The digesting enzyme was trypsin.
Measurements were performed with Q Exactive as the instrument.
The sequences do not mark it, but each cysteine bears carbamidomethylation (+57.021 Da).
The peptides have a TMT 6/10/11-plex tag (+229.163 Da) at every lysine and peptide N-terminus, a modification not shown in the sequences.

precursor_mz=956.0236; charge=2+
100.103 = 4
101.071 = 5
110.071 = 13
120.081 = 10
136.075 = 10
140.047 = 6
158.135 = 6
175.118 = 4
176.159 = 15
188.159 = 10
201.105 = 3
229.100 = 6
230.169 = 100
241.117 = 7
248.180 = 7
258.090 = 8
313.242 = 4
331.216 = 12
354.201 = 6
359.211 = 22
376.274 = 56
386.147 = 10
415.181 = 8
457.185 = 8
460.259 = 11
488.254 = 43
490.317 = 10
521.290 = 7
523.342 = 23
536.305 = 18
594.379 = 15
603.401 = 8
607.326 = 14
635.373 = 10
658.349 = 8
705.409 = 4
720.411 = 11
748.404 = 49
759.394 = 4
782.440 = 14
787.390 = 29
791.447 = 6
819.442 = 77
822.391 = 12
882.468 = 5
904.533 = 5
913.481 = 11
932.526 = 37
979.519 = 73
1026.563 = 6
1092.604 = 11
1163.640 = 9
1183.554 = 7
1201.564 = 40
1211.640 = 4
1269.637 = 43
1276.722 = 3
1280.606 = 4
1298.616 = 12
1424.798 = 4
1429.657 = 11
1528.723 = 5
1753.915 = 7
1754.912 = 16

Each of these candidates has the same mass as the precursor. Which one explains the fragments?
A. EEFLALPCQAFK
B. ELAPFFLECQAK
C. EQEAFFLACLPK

Option A: EEFLALPCQAFK. b and y ions that find a matching peak: 13 for A, 2 for B and 3 for C.

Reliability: 99%
Ions assigned: y1 = 376.274 | y2 = 523.342 | y3 = 594.379 | y5 = 882.468 | y6 = 979.519 | y7 = 1092.604 | y8 = 1163.640 | y9 = 1276.722 | b1 = 359.211 | b2 = 488.254 | b4 = 748.404 | b5 = 819.442 | b6 = 932.526 | y4-NH3 = 705.409 | a1 = 331.216 | a2 = 460.259 | a3 = 607.326 | a4 = 720.411 | a5 = 791.447 | a6 = 904.533 | int PC = 258.090 | int PCQ = 386.147 | int PCQA = 457.185 | immonium Q = 101.071 | immonium F = 120.081 | tag ion = 230.169